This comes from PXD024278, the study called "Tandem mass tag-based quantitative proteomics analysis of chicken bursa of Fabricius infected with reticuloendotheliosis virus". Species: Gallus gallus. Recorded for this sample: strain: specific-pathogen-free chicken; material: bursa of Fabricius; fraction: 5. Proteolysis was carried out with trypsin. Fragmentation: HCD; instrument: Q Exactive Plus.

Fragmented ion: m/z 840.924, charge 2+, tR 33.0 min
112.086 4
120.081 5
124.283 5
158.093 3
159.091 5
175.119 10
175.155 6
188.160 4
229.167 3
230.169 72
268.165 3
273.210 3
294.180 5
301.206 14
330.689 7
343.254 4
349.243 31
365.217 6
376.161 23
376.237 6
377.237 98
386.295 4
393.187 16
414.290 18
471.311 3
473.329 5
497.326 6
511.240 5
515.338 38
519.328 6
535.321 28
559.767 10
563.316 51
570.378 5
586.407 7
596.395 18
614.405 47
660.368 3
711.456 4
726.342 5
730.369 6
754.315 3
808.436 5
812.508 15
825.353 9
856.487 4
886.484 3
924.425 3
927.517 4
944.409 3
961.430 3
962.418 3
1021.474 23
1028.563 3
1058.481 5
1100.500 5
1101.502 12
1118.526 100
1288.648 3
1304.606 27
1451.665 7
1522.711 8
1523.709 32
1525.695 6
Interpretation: (+229.16)-FWPPVATMEW(+31.99)R
P(correct): 90%
Modifications: a TMT 6/10/11-plex tag on the N-terminus and dioxidation on W10
Formula: C77[13C]4H114N17[15N]O19S
Calculated monoisotopic mass: 1679.8333 Da
Share of listed intensity explained: 64%
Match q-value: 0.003
Measured neutral mass: 1679.833 Da
Order taken from the database: T7-E9
Peak identities: 112.086 (immonium R-17) | 120.081 (immonium F) | 158.093 (y1-17) | 159.091 (immonium W) | 175.119 (y1) | 230.169 (intact tag) | 268.165 (int. PVA) | 294.180 (int. PPV) | 349.243 (a1) | 365.217 (int. PPVA) | 376.161 (y2-17) | 377.237 (b1) | 393.187 (y2) | 511.240 (y8^2) | 535.321 (a2) | 559.767 (y9^2) | 563.316 (b2) | 660.368 (b3) | 754.315 (y5) | 825.353 (y6) | 856.487 (b5) | 924.425 (y7) | 927.517 (b6) | 1021.474 (y8) | 1101.502 (y9-17) | 1118.526 (y9) | 1288.648 (b9) | 1304.606 (y10)